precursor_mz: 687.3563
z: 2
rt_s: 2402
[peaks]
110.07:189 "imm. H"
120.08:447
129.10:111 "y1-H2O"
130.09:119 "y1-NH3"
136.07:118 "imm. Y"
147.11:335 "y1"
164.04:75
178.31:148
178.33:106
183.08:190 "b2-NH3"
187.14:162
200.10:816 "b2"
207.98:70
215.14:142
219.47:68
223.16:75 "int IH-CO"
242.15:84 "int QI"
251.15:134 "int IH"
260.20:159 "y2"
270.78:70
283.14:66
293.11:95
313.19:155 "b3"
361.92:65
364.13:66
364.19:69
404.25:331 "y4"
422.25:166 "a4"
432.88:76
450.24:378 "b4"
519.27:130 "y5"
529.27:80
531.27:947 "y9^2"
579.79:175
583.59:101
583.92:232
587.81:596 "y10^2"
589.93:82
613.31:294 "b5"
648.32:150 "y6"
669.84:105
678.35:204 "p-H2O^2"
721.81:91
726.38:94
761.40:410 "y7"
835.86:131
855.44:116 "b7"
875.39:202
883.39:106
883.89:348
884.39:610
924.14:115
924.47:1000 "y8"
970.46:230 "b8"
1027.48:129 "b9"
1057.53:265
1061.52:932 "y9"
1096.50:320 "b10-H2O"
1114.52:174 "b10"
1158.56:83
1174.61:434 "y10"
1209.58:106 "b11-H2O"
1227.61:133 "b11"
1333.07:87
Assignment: AQIHYLEDGSIK [very high]
Elemental formula: C61H96N16O20
Calculated mass: 1372.6987 Da
Mass error: -0.5 ppm
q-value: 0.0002
Organism: Rhodotorula toruloides
Order not shown by the fragments: A1-Q2

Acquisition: The study covers Yarrowia lipolytica and Rhodotorula toruloides. Sample conditions: strain: IFO0880; material: cells; method: label-free data-dependent acquisition, Orbitrap Fusion Lumos. Digestion: trypsin. MS2 fragmentation method: HCD.